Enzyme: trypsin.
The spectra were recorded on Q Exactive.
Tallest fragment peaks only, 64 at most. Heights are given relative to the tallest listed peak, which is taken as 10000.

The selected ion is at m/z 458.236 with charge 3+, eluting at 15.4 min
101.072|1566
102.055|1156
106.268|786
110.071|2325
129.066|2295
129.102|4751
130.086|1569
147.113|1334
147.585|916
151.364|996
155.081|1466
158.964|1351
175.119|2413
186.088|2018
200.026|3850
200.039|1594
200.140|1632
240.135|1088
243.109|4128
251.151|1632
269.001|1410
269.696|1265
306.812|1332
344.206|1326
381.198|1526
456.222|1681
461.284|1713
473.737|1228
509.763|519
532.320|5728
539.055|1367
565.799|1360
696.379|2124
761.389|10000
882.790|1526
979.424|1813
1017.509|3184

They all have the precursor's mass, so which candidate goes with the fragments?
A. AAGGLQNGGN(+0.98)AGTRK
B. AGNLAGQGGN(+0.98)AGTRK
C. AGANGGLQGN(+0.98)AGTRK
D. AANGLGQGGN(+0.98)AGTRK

Chosen: B (AGNLAGQGGN(+0.98)AGTRK). Ion matches (b and y): 5 for A, 10 for B, 4 for C and 6 for D.

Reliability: 98%
Fragment ions:
y1: 147.113
y4: 461.284
y5: 532.320
y8: 761.389
y8^2: 381.198
y10^2: 473.737
y11: 1017.509
y12^2: 565.799
b2: 129.066
b3: 243.109
y1-H2O: 129.102
y1-NH3: 130.086
a2: 101.072
internal GQ: 186.088